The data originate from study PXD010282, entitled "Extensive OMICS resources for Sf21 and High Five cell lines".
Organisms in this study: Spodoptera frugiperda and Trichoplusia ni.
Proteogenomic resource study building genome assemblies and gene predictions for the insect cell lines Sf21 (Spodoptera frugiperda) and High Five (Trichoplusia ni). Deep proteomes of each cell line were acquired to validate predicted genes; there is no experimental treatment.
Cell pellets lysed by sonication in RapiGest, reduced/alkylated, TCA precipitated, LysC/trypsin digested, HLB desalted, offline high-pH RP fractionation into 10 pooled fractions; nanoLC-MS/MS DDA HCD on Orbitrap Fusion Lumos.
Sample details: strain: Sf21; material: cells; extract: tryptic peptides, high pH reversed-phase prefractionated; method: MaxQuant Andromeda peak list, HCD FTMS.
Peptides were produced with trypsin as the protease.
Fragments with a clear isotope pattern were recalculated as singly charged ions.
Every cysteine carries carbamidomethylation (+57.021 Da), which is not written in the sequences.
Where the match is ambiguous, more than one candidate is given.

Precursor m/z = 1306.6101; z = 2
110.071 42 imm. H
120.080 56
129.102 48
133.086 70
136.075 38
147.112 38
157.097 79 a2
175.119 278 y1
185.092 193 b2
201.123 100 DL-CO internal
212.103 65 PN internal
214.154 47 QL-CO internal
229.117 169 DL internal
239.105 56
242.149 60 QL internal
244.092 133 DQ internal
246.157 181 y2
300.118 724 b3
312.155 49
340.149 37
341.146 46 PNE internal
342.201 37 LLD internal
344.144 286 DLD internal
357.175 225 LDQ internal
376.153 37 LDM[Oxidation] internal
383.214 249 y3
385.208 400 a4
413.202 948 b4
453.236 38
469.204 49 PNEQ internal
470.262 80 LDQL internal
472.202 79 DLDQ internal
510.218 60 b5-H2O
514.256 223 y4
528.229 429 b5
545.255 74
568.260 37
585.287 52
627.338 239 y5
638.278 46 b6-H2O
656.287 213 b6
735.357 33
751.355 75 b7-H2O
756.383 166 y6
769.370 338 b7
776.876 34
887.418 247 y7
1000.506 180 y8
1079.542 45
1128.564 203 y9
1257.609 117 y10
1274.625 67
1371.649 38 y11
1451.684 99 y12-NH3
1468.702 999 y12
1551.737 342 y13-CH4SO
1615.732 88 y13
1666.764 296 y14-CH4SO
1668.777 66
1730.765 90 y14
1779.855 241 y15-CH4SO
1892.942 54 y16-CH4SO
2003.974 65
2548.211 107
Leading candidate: [Formyl]-GVDLDQLLDM[Oxidation]PNEQLMELMHAR
Est. probability: 90%
Modifications: formylation on the N-terminus and oxidation on M10
Chemical formula: C109H178N30O38S3
Theoretical neutral mass: 2611.2080 Da
Precursor mass error: -0.9 ppm
Share of listed intensity explained: 90%
Cleavages seen: 20 of 21
Species: Spodoptera frugiperda
Observed mass: 2611.206 Da